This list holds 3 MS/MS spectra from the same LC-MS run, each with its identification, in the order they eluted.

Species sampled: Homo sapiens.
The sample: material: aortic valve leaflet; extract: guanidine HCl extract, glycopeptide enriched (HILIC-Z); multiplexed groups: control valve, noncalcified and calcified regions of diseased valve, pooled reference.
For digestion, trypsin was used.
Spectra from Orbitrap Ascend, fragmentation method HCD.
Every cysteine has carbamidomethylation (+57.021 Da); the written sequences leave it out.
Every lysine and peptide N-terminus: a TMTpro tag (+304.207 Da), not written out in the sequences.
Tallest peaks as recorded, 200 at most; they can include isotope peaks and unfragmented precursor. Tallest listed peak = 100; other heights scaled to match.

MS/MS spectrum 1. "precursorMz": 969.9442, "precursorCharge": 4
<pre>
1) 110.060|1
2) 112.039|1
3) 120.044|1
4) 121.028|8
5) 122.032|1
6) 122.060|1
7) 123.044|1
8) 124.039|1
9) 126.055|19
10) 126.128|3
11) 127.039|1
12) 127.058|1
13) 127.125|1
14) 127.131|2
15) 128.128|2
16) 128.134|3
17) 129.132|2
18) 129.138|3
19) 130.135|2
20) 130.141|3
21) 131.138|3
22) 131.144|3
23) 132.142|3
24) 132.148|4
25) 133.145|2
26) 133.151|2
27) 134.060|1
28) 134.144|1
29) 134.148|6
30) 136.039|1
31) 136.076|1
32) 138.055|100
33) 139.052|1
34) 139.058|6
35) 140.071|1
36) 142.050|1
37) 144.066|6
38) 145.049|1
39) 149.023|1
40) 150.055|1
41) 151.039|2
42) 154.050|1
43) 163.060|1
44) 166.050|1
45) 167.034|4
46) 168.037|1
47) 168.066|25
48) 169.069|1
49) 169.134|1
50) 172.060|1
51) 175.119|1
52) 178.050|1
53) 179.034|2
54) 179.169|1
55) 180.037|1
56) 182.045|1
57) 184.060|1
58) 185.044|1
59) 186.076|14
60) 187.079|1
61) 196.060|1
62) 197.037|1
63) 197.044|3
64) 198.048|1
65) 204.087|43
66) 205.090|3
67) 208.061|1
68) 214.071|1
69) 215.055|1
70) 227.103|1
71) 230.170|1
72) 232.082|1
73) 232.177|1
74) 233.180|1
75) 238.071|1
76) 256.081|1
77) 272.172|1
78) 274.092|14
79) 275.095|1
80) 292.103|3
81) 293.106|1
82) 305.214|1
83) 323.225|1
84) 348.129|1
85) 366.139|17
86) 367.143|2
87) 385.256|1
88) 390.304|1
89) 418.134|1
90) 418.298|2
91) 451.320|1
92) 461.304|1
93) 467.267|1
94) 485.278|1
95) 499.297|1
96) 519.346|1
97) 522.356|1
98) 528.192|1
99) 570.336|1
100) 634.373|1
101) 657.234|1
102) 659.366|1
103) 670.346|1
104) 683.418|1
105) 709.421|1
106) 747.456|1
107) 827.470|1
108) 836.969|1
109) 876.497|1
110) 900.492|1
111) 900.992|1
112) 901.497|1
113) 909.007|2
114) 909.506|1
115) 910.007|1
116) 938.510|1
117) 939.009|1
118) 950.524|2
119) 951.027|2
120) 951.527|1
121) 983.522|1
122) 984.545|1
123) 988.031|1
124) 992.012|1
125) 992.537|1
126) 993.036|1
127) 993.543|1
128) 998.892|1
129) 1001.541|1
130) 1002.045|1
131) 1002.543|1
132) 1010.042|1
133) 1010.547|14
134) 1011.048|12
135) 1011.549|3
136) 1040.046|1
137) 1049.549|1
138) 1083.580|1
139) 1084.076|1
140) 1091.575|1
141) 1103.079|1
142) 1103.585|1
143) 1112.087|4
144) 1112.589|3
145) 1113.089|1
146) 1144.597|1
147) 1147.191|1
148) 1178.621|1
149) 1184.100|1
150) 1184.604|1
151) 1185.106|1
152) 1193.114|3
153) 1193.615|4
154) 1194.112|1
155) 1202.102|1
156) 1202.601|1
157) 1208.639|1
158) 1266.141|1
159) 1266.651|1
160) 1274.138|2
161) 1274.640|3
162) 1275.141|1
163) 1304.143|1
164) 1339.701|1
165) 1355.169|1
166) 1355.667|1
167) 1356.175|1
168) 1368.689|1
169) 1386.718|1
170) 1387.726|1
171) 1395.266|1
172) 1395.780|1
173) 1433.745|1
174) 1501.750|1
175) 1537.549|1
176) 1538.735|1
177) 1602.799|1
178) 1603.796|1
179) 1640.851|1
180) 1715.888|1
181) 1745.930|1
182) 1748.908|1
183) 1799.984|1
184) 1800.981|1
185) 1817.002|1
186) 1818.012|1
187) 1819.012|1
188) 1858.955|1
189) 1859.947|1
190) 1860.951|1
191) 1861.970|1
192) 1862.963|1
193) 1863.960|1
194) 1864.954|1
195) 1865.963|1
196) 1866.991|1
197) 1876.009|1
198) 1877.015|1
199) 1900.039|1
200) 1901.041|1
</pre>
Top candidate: ITDIENGSLANIPR with an N-glycan of about 2060 Da, composition not settled
Confidence: 90%
Other candidates: none
Annotated peaks: 272.17 y2 +PR, 418.30 b1 +I, 634.37 b3 +TD, 138.06 HexNAc fragment, 144.07 HexNAc fragment, 168.07 HexNAc-2H2O, 186.08 HexNAc-H2O, 204.09 HexNAc, 274.09 NeuAc-H2O, 292.10 NeuAc, 366.14 HexHexNAc, 528.19 Hex2HexNAc, 909.01 Y0(2+), 1010.55 Y1(2+), 1112.09 Y2(2+), 1193.11 Y3(2+), 1274.14 Y4(2+), 1817.00 Y0, 305.21 intact tag, 126.13 tag reporter, 127.13 tag reporter, 127.13 tag reporter, 128.13 tag reporter, 128.13 tag reporter, 129.13 tag reporter, 129.14 tag reporter, 130.14 tag reporter, 130.14 tag reporter, 131.14 tag reporter, 131.14 tag reporter, 132.14 tag reporter, 132.15 tag reporter, 133.15 tag reporter, 133.15 tag reporter, 134.14 tag reporter, 134.15 tag reporter, 139.06 HexNAc fragment isotope, 169.07 HexNAc-2H2O isotope, 187.08 HexNAc-H2O isotope, 205.09 HexNAc isotope, 275.10 NeuAc-H2O isotope, 293.11 NeuAc isotope, 367.14 HexHexNAc isotope, 909.51 Y0(2+) isotope, 910.01 Y0(2+) 2nd isotope, 1011.05 Y1(2+) isotope, 1011.55 Y1(2+) 2nd isotope, 1112.59 Y2(2+) isotope, 1113.09 Y2(2+) 2nd isotope, 1193.62 Y3(2+) isotope, 1194.11 Y3(2+) 2nd isotope, 1274.64 Y4(2+) isotope, 1275.14 Y4(2+) 2nd isotope, 1818.01 Y0 isotope, 1819.01 Y0 2nd isotope

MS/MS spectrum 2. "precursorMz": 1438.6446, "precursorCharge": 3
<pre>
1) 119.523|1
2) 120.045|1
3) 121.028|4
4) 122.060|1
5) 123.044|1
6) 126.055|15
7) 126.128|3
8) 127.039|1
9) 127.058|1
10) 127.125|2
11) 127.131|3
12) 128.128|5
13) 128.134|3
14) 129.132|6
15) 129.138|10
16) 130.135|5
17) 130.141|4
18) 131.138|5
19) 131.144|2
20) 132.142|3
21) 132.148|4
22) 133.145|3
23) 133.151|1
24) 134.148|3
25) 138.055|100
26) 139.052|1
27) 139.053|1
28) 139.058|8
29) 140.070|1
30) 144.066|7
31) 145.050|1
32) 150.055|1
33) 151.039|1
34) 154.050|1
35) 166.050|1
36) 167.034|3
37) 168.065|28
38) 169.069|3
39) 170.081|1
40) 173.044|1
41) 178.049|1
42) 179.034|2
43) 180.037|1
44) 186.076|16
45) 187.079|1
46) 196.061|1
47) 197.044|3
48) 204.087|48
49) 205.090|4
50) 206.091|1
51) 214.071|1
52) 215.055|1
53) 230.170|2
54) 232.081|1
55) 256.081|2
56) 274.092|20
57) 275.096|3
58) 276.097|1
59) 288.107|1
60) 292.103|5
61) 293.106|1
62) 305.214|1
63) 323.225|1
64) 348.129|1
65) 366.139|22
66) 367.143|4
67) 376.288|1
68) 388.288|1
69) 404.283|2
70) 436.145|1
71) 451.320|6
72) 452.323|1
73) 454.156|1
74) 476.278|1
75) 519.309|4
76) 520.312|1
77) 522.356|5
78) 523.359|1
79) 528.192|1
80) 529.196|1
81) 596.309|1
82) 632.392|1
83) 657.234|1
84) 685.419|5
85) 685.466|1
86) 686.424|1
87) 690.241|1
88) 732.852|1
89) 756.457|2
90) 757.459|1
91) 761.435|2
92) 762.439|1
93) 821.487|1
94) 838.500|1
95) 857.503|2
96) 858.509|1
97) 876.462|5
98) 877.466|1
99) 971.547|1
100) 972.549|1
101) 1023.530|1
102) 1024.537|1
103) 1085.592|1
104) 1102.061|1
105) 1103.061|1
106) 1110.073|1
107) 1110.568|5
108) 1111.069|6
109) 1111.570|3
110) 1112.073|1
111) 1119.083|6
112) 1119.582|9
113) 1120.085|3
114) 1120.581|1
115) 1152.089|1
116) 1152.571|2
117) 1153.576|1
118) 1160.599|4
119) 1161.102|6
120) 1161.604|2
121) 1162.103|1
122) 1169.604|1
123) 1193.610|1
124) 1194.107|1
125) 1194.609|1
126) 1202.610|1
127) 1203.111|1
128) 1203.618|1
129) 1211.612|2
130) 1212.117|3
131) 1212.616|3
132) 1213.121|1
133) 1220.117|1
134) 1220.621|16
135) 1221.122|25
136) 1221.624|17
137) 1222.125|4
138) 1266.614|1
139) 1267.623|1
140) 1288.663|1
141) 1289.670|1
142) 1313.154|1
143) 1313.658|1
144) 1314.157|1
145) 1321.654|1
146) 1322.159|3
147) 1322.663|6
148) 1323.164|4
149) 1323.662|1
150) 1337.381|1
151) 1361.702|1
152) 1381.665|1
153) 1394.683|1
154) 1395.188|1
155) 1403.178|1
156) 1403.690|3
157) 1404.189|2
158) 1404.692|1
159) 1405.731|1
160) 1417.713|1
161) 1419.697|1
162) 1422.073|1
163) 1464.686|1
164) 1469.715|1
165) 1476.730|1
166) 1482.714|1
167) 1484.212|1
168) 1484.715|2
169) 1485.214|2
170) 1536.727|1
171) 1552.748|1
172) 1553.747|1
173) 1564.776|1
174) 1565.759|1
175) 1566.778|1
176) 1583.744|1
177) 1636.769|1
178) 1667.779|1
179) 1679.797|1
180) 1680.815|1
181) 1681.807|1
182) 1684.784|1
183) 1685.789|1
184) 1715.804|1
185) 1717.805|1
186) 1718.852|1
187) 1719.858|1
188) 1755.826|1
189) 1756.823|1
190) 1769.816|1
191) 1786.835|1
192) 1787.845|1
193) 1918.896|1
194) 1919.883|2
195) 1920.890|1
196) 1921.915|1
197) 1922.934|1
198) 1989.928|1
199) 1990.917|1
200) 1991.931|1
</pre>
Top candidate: VDLEDFEN(HexNAc4Hex6NeuAc1)NTAYAK via the M+1 peak
Confidence: 90%
Other candidates: none
Annotated peaks: 451.32 y1 +K, 522.36 y2 +A, 685.42 y3 +Y, 756.46 y4 +A, 857.50 y5 +T, 971.55 y6 +N, 404.28 b1 +V, 519.31 b2 +D, 761.44 b4 +LE, 876.46 b5 +D, 1152.57 b7 +FE, 138.06 HexNAc fragment, 144.07 HexNAc fragment, 168.07 HexNAc-2H2O, 186.08 HexNAc-H2O, 204.09 HexNAc, 274.09 NeuAc-H2O, 292.10 NeuAc, 366.14 HexHexNAc, 528.19 Hex2HexNAc, 1119.08 Y0(2+), 1220.62 Y1(2+), 1322.16 Y2(2+), 305.21 intact tag, 126.13 tag reporter, 127.13 tag reporter, 127.13 tag reporter, 128.13 tag reporter, 128.13 tag reporter, 129.13 tag reporter, 129.14 tag reporter, 130.14 tag reporter, 130.14 tag reporter, 131.14 tag reporter, 131.14 tag reporter, 132.14 tag reporter, 132.15 tag reporter, 133.15 tag reporter, 133.15 tag reporter, 134.15 tag reporter, 139.06 HexNAc fragment isotope, 169.07 HexNAc-2H2O isotope, 187.08 HexNAc-H2O isotope, 205.09 HexNAc isotope, 206.09 HexNAc 2nd isotope, 275.10 NeuAc-H2O isotope, 276.10 NeuAc-H2O 2nd isotope, 293.11 NeuAc isotope, 367.14 HexHexNAc isotope, 452.32 y1 isotope, 520.31 b2 isotope, 523.36 y2 isotope, 529.20 Hex2HexNAc isotope, 686.42 y3 isotope, 757.46 y4 isotope, 762.44 b4 isotope, 858.51 y5 isotope, 877.47 b5 isotope, 972.55 y6 isotope, 1119.58 Y0(2+) isotope, 1120.09 Y0(2+) 2nd isotope, 1120.58 Y0(2+) 3rd isotope, 1153.58 b7 isotope, 1221.12 Y1(2+) isotope, 1221.62 Y1(2+) 2nd isotope, 1222.13 Y1(2+) 3rd isotope, 1322.66 Y2(2+) isotope, 1323.16 Y2(2+) 2nd isotope, 1323.66 Y2(2+) 3rd isotope

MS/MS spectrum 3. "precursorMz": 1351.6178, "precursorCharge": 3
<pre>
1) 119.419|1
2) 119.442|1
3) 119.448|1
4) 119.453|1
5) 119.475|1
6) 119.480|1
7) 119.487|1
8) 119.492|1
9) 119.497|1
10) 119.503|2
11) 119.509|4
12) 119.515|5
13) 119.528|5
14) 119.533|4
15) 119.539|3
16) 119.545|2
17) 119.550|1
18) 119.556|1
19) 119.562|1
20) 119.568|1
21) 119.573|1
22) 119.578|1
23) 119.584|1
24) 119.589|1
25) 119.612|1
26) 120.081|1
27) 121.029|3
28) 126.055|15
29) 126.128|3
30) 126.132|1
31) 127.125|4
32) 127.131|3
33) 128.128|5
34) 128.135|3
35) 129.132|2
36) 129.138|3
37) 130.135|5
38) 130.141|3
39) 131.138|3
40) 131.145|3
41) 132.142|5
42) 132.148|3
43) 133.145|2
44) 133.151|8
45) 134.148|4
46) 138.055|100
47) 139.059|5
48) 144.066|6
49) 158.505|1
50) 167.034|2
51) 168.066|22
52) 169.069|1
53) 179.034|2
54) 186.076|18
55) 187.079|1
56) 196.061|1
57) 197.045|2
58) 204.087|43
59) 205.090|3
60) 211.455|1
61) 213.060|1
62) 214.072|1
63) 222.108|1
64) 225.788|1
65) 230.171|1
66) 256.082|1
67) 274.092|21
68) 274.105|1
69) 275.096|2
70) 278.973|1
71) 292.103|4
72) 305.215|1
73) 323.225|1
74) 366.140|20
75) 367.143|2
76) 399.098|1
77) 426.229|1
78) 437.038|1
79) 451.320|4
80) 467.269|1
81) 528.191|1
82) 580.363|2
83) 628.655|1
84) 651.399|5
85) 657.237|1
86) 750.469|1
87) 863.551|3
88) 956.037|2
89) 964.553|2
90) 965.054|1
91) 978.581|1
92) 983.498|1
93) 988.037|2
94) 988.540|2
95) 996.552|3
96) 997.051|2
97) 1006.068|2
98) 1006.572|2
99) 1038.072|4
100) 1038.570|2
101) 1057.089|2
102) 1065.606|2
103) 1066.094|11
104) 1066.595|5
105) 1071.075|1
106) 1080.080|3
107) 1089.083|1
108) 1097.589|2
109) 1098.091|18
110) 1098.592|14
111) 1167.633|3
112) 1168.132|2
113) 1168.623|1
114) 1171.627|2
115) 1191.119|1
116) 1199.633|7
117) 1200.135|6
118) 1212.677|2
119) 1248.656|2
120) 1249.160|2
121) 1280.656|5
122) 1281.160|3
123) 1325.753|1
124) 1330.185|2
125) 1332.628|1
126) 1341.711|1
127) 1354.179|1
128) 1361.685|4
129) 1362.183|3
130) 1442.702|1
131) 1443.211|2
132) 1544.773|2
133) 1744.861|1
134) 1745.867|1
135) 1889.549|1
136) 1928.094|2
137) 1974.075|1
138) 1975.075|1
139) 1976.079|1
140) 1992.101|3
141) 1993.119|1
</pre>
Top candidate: NM(ox)TLFSDLVAEK carrying about 2061 Da of N-glycan of unsettled composition
Confidence: 90%
Other candidates: none
Annotated peaks: 451.32 y1 +K, 580.36 y2 +E, 651.40 y3 +A, 750.47 y4 +V, 863.55 y5 +L, 978.58 y6 +D, 1065.61 y7 +S, 1212.68 y8 +F, 138.06 HexNAc fragment, 144.07 HexNAc fragment, 168.07 HexNAc-2H2O, 186.08 HexNAc-H2O, 204.09 HexNAc, 366.14 HexHexNAc, 996.55 Y0(2+), 1098.09 Y1(2+), 1199.63 Y2(2+), 1280.66 Y3(2+), 1361.69 Y4(2+), 1992.10 Y0, 305.22 intact tag, 126.13 tag reporter, 126.13 tag reporter, 127.13 tag reporter, 127.13 tag reporter, 128.13 tag reporter, 128.14 tag reporter, 129.13 tag reporter, 129.14 tag reporter, 130.14 tag reporter, 130.14 tag reporter, 131.14 tag reporter, 131.15 tag reporter, 132.14 tag reporter, 132.15 tag reporter, 133.15 tag reporter, 133.15 tag reporter, 134.15 tag reporter, 139.06 HexNAc fragment isotope, 169.07 HexNAc-2H2O isotope, 187.08 HexNAc-H2O isotope, 205.09 HexNAc isotope, 367.14 HexHexNAc isotope, 997.05 Y0(2+) isotope, 1098.59 Y1(2+) isotope, 1200.14 Y2(2+) isotope, 1281.16 Y3(2+) isotope, 1362.18 Y4(2+) isotope, 1993.12 Y0 isotope